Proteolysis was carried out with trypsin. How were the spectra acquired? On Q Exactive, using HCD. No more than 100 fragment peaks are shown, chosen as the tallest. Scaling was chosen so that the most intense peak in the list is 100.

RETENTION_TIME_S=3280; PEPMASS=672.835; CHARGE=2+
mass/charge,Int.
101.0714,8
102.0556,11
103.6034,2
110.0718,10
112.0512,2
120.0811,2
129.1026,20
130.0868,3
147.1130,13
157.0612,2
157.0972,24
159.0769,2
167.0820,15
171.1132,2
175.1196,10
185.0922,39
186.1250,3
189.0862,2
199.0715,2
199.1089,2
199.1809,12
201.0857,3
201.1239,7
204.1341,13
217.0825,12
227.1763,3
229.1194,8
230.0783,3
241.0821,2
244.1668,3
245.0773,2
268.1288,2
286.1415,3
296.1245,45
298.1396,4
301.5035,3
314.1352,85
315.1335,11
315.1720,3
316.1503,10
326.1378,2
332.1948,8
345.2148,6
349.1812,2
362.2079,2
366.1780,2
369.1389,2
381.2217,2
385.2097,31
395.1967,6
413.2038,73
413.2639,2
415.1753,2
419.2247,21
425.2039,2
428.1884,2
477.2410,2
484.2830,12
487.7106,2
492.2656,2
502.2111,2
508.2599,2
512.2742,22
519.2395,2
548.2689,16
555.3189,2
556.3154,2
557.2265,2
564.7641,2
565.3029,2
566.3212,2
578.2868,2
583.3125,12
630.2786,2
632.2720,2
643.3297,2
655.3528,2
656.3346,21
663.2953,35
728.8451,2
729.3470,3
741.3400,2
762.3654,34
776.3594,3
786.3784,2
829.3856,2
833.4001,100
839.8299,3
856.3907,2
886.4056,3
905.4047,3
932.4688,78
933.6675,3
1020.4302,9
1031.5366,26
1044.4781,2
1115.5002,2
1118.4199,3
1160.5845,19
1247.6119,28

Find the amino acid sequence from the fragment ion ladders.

The precursor ion (m/z 672.835, charge 2+) has a neutral mass of 1343.655 Da.

From the C-terminus, the y series, with water plus one proton (19.018) as its origin:
y1 147.1130: +128.0952 = K
y2 204.1341: +57.0211 = G
y3 332.1948: +128.0607 = Q
y4 419.2247: +87.0299 = S
y5 548.2689: +129.0442 = E
y6 663.2953: +115.0264 = D
y7 762.3654: +99.0701 = V
y8 833.4001: +71.0347 = A
y9 932.4688: +99.0687 = V
y10 1031.5366: +99.0678 = V
y11 1160.5845: +129.0479 = E
y12 1247.6119: +87.0274 = S
Spacing between the final y ion and MH+: 97.05 = P

b series, N-terminal residue first, counted from a proton (1.007):
b2 185.0922: +184.0849 = possibly P + S (order not shown)
b3 314.1352: +129.0430 = E
b4 413.2038: +99.0686 = V
b5 512.2742: +99.0704 = V
b6 583.3125: +71.0383 = A

It matches PSEVVAVDESQGK, which is 1343.657 Da by calculation.

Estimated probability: 0.99
Peak annotations: 147.1130 y1, 204.1341 y2, 332.1948 y3, 419.2247 y4, 548.2689 y5, 663.2953 y6, 762.3654 y7, 833.4001 y8, 932.4688 y9, 1031.5366 y10, 1160.5845 y11, 1247.6119 y12, 185.0922 b2, 314.1352 b3, 413.2038 b4, 512.2742 b5, 583.3125 b6, 129.1026 y1-H2O, 130.0868 y1-NH3, 186.1250 y2-H2O, 167.0820 b2-H2O, 296.1245 b3-H2O, 395.1967 b4-H2O, 565.3029 b6-H2O, 157.0972 a2, 286.1415 a3, 385.2097 a4, 171.1132 int. VA, 189.0862 int. SE-CO, 199.0715 int. SE-H2O, 201.1239 int. EV-CO, 217.0825 int. SE, 229.1194 int. EV, 245.0773 int. DE, 298.1396 int. SEV-H2O, 316.1503 int. SEV, 101.0714 immonium Q, 102.0556 immonium E